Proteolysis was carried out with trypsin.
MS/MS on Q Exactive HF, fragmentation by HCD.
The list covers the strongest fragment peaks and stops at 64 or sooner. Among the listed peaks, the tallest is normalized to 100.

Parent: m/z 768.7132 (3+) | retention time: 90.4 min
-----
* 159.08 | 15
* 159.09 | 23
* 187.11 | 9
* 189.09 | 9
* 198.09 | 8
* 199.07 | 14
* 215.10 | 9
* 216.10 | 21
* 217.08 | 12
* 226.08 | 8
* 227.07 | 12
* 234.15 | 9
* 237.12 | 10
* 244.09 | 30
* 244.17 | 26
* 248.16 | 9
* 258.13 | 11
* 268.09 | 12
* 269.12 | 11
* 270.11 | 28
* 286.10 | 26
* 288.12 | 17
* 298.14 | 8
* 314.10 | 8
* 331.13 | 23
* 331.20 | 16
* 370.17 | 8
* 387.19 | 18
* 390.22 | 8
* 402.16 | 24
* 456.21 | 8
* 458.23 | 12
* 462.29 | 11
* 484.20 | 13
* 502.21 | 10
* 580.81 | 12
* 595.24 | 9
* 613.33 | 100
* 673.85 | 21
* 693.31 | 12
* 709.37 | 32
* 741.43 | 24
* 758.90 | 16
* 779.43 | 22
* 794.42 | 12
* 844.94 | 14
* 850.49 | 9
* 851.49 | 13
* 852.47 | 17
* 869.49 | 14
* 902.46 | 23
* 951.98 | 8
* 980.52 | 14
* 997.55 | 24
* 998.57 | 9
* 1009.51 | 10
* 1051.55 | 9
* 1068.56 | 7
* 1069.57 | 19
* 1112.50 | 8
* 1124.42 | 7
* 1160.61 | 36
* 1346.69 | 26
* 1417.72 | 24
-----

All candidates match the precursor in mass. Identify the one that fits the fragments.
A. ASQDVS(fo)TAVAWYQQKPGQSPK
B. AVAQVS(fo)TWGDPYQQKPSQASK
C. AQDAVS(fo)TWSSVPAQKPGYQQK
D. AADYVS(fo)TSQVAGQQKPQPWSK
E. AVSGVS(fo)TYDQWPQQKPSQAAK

A

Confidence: fairly confident
Fragment matches: 159.08 = b(2), 159.09 = imm(W), 187.11 = int(DV-CO), 189.09 = int(S(fo)T-CO), 198.09 = int(SQ-H2O), 199.07 = int(S(fo)T-H2O), 215.10 = int(DV), 216.10 = int(SQ), 217.08 = int(S(fo)T), 244.09 = int(QD), 244.17 = y(2), 258.13 = int(AW), 269.12 = b(3)-H2O, 270.11 = b(3)-NH3, 288.12 = int(S(fo)TA), 331.13 = int(SQD), 331.20 = y(3), 370.17 = int(PGQS), 387.19 = int(VS(fo)TA), 402.16 = b(4), 484.20 = b(5)-NH3, 580.81 = y(10)++, 613.33 = y(6), 673.85 = y(11)++, 709.37 = y(12)++, 741.43 = y(7), 758.90 = y(13)++, 794.42 = y(14)++, 844.94 = y(15)++, 869.49 = y(8), 902.46 = y(16)++, 951.98 = y(17)++, 980.52 = y(9)-NH3, 997.55 = y(9), 1009.51 = y(18)++, 1160.61 = y(10), 1346.69 = y(11), 1417.72 = y(12)